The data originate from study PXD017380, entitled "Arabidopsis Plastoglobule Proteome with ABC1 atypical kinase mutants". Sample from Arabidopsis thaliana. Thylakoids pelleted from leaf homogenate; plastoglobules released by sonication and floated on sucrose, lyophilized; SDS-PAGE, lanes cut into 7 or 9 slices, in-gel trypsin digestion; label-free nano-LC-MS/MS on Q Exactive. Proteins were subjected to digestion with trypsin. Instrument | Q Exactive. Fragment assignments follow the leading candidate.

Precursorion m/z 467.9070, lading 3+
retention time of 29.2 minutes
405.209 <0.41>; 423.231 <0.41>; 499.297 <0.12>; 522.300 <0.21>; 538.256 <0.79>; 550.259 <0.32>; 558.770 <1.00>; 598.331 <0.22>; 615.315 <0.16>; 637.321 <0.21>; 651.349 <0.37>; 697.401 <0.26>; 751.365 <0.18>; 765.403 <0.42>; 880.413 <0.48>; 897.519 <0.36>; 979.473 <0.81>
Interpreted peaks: 538.256 -> y(4), 637.321 -> y(5) +V, 751.365 -> y(6) +N, 880.413 -> y(7) +E, 558.770 -> y(9)^2 +HV, 615.315 -> y(10)^2 +I, 423.231 -> b(4), 522.300 -> b(5) +V, 651.349 -> b(6) +E, 765.403 -> b(7) +N, 979.473 -> b(9) +VD, 405.209 -> y(3)-H2O, 550.259 -> y(9)-NH3^2
Matches:
#1 ATIHVENVDEFK [very strong]
Formula: C62H96N16O21 | Calculated mass: 1400.6936 Da | Intensity explained: 86% | Bond coverage: 8 of 11 | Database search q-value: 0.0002 | Neutral mass: 1400.699 Da | Stretches of unproven order: A1-T2, E10-K12